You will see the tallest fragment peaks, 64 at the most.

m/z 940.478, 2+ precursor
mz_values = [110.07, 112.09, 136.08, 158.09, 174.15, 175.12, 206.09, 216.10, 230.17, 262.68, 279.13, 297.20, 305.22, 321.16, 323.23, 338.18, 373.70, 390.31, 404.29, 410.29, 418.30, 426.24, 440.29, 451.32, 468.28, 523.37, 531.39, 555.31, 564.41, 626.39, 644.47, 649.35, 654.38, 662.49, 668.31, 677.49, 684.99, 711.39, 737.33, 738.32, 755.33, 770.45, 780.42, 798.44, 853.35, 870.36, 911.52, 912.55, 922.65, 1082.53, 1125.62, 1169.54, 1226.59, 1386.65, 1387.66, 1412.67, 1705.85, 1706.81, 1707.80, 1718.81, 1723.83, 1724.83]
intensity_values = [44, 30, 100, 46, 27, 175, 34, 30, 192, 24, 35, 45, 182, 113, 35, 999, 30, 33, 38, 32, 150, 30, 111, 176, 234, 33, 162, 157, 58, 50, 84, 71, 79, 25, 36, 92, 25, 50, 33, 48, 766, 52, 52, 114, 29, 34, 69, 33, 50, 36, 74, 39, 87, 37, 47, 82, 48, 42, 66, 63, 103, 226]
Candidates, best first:
- [TMTpro]-YSVGSLVDSQSDYR (confidence 0.99)
Modifications: a TMTpro tag on the N-terminus | Theoretical neutral mass: 1878.9284 Da | Bonds covered: 11 of 13 | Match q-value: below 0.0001 | Protein match: Liprin-alpha-2 (Ppfia2, Q8BSS9) | Species: Mus musculus | Neutral mass: 1878.941 Da | Order not fixed by the main ion series: Q10-D12
Marked peaks:
- immonium R-NH3, 112.09
- immonium Y, 136.08
- y1-NH3, 158.09
- y1, 175.12
- int SQ, 216.10
- cleaved tag, 305.22
- y2-NH3, 321.16
- y2, 338.18
- a1, 440.29
- b1, 468.28
- b2, 555.31
- a3, 626.39
- b3, 654.38
- y5, 668.31
- y6-H2O, 737.33
- y6-NH3, 738.32
- y6, 755.33
- a5, 770.45
- b5-H2O, 780.42
- b5, 798.44
- y7-NH3, 853.35
- y7, 870.36
- b6, 911.52
- y9, 1082.53
- b8, 1125.62
- y10, 1169.54
- y13, 1412.67
- b13, 1705.85

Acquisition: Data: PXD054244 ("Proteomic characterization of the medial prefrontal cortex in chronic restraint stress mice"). Sample species: Mus musculus. Sample conditions: material: medial prefrontal cortex. The peptides come from proteins digested with trypsin. The instrument in this experiment was Orbitrap Fusion Lumos.